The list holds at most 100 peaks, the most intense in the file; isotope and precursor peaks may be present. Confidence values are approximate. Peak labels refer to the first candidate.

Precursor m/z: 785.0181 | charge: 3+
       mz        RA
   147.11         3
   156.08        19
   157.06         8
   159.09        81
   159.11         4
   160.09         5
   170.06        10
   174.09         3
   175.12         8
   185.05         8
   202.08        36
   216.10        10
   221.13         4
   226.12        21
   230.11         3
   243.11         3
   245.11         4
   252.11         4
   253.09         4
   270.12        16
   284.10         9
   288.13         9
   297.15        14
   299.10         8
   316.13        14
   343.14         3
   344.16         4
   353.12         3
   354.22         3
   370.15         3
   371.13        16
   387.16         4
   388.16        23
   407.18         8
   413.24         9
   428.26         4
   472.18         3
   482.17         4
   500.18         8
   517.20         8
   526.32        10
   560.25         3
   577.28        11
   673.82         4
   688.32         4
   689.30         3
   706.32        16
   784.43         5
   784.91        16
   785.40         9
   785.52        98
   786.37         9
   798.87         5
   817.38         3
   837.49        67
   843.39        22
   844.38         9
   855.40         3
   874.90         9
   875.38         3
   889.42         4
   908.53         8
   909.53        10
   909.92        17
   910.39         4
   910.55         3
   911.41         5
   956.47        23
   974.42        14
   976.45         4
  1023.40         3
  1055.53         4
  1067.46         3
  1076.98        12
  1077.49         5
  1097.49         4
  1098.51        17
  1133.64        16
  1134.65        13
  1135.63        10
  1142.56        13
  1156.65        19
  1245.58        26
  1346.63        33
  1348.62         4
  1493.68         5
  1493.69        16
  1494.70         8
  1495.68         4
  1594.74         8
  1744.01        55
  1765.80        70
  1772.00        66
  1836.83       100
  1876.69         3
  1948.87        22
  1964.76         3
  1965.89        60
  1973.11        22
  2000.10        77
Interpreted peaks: y1 +H = 156.08; y2 +N = 270.12; y3 +H = 407.18; y5 +GL = 577.28; y6 +E = 706.32; y7 +H = 843.39; y8 +L = 956.47; y9 +V = 1055.53; y10 +S = 1142.56; y11 +C = 1245.58; y12 +T = 1346.63; y12^2 = 673.82; y13 +F = 1493.69; y14 +T = 1594.74; y16 +GN = 1765.80; y17 +A = 1836.83; y18 +E = 1965.89; b2 +SN = 202.08; b3 +W = 388.16; b4 +E = 517.20; y2-H2O = 252.11; y2-NH3 = 253.09; y6-H2O = 688.32; y6-NH3 = 689.30; y16-NH3^2 = 874.90; y17-H2O^2 = 909.92; y18-NH3 = 1948.87; y19-H2O^2 = 1067.46; b2-NH3 = 185.05; b3-H2O = 370.15; b3-NH3 = 371.13; b4-NH3 = 500.18; a2 = 174.09; internal AGN = 243.11; internal WE-CO = 288.13; internal WE = 316.13; internal AGNT = 344.16; internal WEA = 387.16; imm. W = 159.09; imm. W 13C = 160.09; y13 13C = 1494.70
Best match: SNWEAGNTFTCSVLHEGLHNH [almost certain]
Monoisotopic mass: 2352.0342 Da; Error: -0.7 ppm; Cleavages seen: 17 of 20; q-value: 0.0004; Neutral mass: 2352.032 Da; Specificity: one end was not made by the enzyme

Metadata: The sample comes from Homo sapiens. Conditions of this sample: strain: LS174T; material: colon epithelial cell line. Digestion was done with trypsin. Which instrument? Q Exactive. Peaks come from MaxQuant's processed lists, in which most multiply charged fragments are given as 1+.